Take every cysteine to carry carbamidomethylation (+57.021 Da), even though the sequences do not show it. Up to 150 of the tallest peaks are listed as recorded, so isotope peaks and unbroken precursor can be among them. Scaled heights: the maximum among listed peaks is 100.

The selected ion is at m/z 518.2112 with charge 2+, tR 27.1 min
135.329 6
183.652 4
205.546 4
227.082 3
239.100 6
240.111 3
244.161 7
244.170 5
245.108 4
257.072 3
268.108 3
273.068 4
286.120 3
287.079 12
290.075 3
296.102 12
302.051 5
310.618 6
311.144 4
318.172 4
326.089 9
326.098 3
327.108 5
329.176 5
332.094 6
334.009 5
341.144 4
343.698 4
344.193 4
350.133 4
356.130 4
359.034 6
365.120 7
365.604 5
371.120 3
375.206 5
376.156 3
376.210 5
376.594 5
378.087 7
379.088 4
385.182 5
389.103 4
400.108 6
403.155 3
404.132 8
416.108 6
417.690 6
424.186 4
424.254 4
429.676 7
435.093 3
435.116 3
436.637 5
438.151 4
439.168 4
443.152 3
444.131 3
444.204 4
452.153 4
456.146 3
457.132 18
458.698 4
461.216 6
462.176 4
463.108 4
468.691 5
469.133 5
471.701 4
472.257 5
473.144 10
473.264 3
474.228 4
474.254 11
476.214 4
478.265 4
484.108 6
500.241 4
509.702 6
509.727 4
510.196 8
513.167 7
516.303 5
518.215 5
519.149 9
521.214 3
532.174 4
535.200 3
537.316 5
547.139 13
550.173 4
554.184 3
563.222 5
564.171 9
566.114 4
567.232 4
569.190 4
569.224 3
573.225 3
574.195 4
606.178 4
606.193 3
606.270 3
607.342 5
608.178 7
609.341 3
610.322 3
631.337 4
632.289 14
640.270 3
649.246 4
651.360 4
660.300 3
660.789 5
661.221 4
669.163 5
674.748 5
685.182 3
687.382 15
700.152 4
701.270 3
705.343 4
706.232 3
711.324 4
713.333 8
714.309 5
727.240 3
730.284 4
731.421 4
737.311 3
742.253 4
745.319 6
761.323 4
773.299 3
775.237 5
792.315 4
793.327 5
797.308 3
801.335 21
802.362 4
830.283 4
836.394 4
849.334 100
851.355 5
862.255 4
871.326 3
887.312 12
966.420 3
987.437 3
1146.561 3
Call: WGCCPMPK, 99%
Modified residues: only the fixed ones
Formula: C44H66N12O11S3
Bonds covered: 6 of 7
Measured neutral mass: 1034.408 Da
Order taken from the database: P7-K8
Peak labels: y2 +PK at 244.170 | y3 +M at 375.206 | y4 +P at 472.257 | y5 +C at 632.289 | y6 +C at 792.315 | y7 +G at 849.334 | b3 +WGC at 404.132 | b4 +C at 564.171 | b5 +P at 661.221 | parent-NH3(2+) at 509.702 | parent(2+) at 518.215 | internal GCC at 378.087 | internal GCC+i at 379.088

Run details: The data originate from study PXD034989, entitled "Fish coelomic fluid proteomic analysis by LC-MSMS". Proteolysis was carried out with trypsin. Mass spectrometer: timsTOF Pro.